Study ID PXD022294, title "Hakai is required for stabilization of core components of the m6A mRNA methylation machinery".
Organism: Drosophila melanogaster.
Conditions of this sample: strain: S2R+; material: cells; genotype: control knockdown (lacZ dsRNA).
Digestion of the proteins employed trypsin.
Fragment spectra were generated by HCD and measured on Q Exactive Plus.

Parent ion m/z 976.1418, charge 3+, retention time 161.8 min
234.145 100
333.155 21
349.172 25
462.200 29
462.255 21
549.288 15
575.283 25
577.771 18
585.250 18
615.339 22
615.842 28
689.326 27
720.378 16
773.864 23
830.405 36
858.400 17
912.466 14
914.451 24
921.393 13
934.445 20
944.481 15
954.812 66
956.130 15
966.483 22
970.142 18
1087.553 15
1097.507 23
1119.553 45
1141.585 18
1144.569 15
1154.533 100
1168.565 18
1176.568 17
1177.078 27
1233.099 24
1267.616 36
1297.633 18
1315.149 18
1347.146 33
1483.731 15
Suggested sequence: ANFELNPKEEM[Oxidation]LNLLGYNKDDIDSK
Estimated confidence: secure, 99%
Could also be: none
PTMs: oxidation on M11 | Error: -1.0 ppm | Intensity explained: 75% | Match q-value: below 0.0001 | Protein: Protein transport protein Sec31A (Sec31, A0A0B4LEZ1) | Protein positions: 454-478 | Observed mass: 2925.404 Da
Assignments: 234.145 (y2), 349.172 (y3), 462.255 (y4), 934.445 (y8), 1097.507 (y9), 1154.533 (y10), 577.771 (y10^2), 1267.616 (y11), 1119.553 (y19^2), 1176.568 (y20^2), 1297.633 (y22^2), 914.451 (y23^3), 333.155 (b3), 462.200 (b4), 575.283 (b5), 689.326 (b6), 773.864 (b13^2), 830.405 (b14^2), 1233.099 (b21^2), 1347.146 (b23^2), 1087.553 (y19-CH4SO^2), 1144.569 (y20-CH4SO^2), 954.812 (parent-CH4SO^3), 970.142 (parent-H2O^3), 1177.078 (y20^2 isotope)